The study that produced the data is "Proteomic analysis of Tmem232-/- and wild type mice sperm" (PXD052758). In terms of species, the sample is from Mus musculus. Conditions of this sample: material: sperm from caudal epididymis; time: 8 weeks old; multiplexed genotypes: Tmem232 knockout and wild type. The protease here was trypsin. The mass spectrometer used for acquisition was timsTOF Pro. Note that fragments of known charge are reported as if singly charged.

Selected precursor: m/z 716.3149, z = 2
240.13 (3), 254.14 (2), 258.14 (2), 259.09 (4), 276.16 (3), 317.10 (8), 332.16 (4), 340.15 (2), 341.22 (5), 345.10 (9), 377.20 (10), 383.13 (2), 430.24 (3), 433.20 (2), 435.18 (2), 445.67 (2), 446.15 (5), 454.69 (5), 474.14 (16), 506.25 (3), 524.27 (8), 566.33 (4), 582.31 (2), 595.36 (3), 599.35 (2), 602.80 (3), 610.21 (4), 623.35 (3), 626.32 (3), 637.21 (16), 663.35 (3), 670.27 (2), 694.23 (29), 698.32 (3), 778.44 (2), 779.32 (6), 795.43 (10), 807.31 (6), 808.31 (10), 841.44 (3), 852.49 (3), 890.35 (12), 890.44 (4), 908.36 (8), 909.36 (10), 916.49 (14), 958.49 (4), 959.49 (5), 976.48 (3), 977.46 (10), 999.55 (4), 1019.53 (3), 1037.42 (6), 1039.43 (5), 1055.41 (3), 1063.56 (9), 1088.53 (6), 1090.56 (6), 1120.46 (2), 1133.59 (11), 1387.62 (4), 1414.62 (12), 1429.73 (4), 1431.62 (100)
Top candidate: C(cam)KEC(cam)DKSFTEK (90%)
Modified residues: carbamidomethylation on C1 and carbamidomethylation on C4
Monoisotopic mass: 1430.6170 Da
Explained intensity: 34%
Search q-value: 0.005
Observed mass: 1430.615 Da
Annotation: 258.14 = y2-H2O, 276.16 = y2, 377.20 = y3, 454.69 = b7^2+, 506.25 = y4-H2O, 524.27 = y4, 890.35 = b7-H2O, 908.36 = b7, 1037.42 = b8-H2O, 1055.41 = b8, 1431.62 = precursor